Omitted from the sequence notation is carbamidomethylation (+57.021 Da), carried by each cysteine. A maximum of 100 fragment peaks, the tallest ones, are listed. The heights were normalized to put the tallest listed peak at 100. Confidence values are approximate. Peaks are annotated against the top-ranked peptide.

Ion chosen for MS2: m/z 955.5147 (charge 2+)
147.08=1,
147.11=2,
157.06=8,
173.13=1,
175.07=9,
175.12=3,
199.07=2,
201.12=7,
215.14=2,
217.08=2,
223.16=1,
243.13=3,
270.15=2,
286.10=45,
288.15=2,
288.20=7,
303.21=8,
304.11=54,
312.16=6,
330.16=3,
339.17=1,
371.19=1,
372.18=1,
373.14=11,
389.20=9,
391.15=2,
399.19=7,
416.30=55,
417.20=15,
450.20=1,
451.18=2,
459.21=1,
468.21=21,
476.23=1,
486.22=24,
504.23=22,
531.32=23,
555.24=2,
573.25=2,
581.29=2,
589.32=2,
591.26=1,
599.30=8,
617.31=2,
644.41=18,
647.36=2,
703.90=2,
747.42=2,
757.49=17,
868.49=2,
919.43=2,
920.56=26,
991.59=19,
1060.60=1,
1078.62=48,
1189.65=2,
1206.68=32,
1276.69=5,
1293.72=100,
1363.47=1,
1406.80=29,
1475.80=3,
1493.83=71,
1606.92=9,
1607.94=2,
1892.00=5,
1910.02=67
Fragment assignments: 147.11 y1 | 303.21 y2 | 416.30 y3 | 531.32 y4 | 644.41 y5 | 757.49 y6 | 920.56 y7 | 991.59 y8 | 1078.62 y9 | 1206.68 y10 | 1293.72 y11 | 647.36 y11(2+) | 1406.80 y12 | 703.90 y12(2+) | 1493.83 y13 | 747.42 y13(2+) | 1606.92 y14 | 868.49 y15(2+) | 175.07 b2 | 304.11 b3 | 417.20 b4 | 504.23 b5 | 617.31 b6 | 919.43 b9 | 1189.65 y10-17 | 1276.69 y11-17 | 157.06 b2-18 | 286.10 b3-18 | 399.19 b4-18 | 486.22 b5-18 | 599.30 b6-18 | 147.08 a2 | 389.20 a4 | 476.23 a5 | 1910.02 precursor | 173.13 internal IS-28 | 199.07 internal SE-18 | 201.12 internal IS | 215.14 internal EI-28 | 217.08 internal SE | 243.13 internal EI | 270.15 internal SLS-18 | 288.15 internal SLS | 312.16 internal SEI-18 | 330.16 internal SEI | 450.20 internal QSAY
Proposed peptides:
1. SSEISLSQSAYIIDLRK [99%]
Monoisotopic mass: 1909.0157 Da; Cleavages seen: 15 of 16; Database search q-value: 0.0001; Taxon: Nitrososphaera viennensis; Precursor neutral mass: 1909.015 Da; Order not shown by the fragments: none

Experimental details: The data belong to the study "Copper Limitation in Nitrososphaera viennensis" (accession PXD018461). The sample derives from Nitrososphaera viennensis EN76. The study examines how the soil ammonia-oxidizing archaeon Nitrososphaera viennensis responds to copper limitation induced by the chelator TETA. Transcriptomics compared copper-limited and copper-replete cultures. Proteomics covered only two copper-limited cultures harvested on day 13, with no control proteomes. Protease used: trypsin. The instrument was Q Exactive Plus. Fragment m/z values are singly charged equivalents where a charge could be assigned, and as recorded otherwise.